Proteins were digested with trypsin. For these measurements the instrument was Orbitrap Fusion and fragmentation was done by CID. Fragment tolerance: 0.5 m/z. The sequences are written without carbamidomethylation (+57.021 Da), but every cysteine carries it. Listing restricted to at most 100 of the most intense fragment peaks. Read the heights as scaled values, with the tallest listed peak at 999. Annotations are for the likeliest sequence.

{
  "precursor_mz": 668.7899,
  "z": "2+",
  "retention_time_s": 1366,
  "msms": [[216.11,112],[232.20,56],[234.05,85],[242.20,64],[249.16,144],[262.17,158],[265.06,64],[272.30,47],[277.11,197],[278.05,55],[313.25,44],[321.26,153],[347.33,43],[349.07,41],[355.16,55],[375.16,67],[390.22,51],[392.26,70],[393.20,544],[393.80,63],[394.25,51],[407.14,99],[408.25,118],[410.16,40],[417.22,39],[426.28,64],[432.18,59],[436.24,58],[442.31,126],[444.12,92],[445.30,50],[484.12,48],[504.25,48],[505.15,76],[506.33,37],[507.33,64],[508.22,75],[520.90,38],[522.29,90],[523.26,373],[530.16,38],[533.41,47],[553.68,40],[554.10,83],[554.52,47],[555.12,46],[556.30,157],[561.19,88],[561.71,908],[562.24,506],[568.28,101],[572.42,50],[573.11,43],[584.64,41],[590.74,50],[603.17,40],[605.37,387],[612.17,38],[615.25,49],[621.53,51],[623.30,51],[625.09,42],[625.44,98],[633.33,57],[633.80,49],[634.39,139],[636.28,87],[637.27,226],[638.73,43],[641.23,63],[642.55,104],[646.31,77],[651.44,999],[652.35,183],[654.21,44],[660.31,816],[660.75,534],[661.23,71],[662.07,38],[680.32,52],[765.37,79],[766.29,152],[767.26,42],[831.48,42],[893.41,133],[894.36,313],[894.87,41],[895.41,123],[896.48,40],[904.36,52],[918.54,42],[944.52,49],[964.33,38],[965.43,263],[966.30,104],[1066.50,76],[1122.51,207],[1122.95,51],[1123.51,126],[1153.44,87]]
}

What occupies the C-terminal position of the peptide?
R = arginine.

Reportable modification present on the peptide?
Modifications to report: none.

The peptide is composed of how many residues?
A total of 12 residues.

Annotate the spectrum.
355.16 b4-H2O | 375.16 y3-H2O | 393.20 y3 | 426.28 b5-H2O | 444.12 b5 | 507.33 y4 | 572.42 b6 | 625.44 y11++ | 636.28 y5 | 660.75 prec-NH3++ | 765.37 y6 | 893.41 y7 | 944.52 b9 | 964.33 y8

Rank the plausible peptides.
SPSTAQEENSMR
How sure: 0.98